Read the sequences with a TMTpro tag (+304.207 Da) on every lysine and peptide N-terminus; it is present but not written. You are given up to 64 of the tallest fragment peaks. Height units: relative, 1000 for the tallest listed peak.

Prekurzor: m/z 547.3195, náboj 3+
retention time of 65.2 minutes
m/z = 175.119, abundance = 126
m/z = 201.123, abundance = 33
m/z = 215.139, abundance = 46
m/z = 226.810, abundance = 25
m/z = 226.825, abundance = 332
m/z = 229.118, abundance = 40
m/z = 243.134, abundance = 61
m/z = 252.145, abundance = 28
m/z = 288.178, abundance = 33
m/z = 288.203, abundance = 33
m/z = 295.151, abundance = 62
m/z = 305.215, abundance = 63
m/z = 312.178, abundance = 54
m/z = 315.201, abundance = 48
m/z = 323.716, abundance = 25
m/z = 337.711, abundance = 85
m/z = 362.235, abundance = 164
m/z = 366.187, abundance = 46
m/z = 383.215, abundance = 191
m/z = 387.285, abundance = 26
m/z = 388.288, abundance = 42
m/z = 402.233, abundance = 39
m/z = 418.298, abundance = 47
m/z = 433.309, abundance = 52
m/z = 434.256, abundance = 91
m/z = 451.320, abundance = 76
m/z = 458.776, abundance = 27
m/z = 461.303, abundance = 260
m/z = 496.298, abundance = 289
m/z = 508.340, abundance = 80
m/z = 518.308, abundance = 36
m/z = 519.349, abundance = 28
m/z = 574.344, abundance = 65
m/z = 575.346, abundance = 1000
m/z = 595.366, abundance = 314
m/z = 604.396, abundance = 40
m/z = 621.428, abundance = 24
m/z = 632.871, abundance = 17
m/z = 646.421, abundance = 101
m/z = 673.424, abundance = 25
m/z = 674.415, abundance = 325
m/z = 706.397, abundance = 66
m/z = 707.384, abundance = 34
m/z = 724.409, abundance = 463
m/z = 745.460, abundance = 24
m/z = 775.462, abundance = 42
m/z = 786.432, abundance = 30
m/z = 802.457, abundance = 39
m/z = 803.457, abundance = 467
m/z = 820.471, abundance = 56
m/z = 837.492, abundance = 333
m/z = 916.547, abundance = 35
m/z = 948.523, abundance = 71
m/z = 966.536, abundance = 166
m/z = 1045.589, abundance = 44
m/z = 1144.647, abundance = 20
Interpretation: GVNVEIEVIAHR
Confidence: 70%
Not ruled out: GVNVEIEVLAHR (confidence 30%)
Mass alone cannot separate the I and L versions.
Precursor neutral mass: 1638.937 Da
Peak annotations, assuming the first:
175.12 y1
201.12 int VE-CO
215.14 int EI-CO
229.12 int VE
243.13 int EI
295.15 y2-NH3
305.22 whole tag
312.18 y2
362.24 b1
366.19 y3-NH3
383.22 y3
433.31 a2
461.30 b2
496.30 y4
575.35 b3
595.37 y5
646.42 a4
674.42 b4
706.40 y6-H2O
707.38 y6-NH3
724.41 y6
775.46 a5
786.43 b5-NH3
803.46 b5
820.47 y7-NH3
837.49 y7
916.55 b6
948.52 y8-H2O
966.54 y8
1045.59 b7
1144.65 b8

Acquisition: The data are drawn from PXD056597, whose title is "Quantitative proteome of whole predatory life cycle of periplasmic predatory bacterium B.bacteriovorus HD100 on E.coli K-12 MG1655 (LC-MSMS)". The sample was sourced from Bdellovibrio bacteriovorus HD100. Protein digestion was performed with trypsin. Note that the instrument was Orbitrap Fusion Lumos.